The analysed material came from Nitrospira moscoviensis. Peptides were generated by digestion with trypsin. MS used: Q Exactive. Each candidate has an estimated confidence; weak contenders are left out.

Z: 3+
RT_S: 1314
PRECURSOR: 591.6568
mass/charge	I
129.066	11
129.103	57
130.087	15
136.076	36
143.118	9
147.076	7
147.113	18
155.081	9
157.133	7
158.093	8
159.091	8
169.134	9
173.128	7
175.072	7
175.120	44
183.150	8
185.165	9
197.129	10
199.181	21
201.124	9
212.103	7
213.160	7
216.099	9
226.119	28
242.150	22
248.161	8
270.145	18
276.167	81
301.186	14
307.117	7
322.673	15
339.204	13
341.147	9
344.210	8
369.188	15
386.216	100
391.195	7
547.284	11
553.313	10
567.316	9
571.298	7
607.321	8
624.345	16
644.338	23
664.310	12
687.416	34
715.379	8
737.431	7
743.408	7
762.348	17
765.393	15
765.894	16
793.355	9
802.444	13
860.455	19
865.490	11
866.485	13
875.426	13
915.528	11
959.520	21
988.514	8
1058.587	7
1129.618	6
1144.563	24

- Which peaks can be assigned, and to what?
  147.08 -> a2 | 158.09 -> y1-NH3 | 175.07 -> b2 | 175.12 -> y1 | 226.12 -> internal-APG | 270.15 -> b3-H2O | 276.17 -> y2 | 322.67 -> y6(2+) | 391.20 -> y3 | 547.28 -> y5 | 644.34 -> y6 | 715.38 -> y7 | 743.41 -> y14(2+) | 860.46 -> b8 | 959.52 -> b9 | 1058.59 -> b10 | 1129.62 -> b11

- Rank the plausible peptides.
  {"SSLSSRIEVVAPGVN[+0.9840]TR": "99%"}

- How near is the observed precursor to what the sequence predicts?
  We calculate m/z 591.6549, so the error is +3.2 ppm.

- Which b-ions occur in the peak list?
  b2, b8, b9, b10 and b11.

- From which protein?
  ATP synthase subunit alpha (atpA, A0A0K2G725), residues 123 to 139.

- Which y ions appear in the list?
  y1, y2, y3, y5, y6, y7 and y14.